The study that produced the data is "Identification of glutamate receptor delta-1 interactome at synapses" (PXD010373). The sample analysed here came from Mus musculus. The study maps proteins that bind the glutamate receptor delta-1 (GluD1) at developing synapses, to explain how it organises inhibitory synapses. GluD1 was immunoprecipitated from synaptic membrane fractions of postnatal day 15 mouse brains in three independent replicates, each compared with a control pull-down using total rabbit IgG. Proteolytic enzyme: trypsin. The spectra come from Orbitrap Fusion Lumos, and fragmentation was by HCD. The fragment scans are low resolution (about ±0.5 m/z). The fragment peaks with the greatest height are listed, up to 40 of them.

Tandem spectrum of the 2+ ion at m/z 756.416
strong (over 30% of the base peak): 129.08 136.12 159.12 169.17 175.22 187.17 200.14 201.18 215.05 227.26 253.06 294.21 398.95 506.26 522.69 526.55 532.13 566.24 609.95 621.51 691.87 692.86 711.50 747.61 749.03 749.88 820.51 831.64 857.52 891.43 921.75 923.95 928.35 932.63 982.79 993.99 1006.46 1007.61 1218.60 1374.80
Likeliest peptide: HDQGQVLLDIVFK
Reliability: high
Formula: C69H110N18O20; Calculated monoisotopic mass: 1510.8144 Da; Explained intensity: 32%; Bonds covered: 6 of 12; Measured neutral mass: 1510.817 Da
Explained peaks:
294.21	y2 +FK
506.26	y4 +IV
1374.80	y12
253.06	b2 +HD
566.24	b5 +QGQ
891.43	b8 +VLL
1006.46	b9 +D
1218.60	b11 +IV
609.95	b11^2
129.08	y1-H2O
747.61	p-H2O^2
1007.61	b9 iso1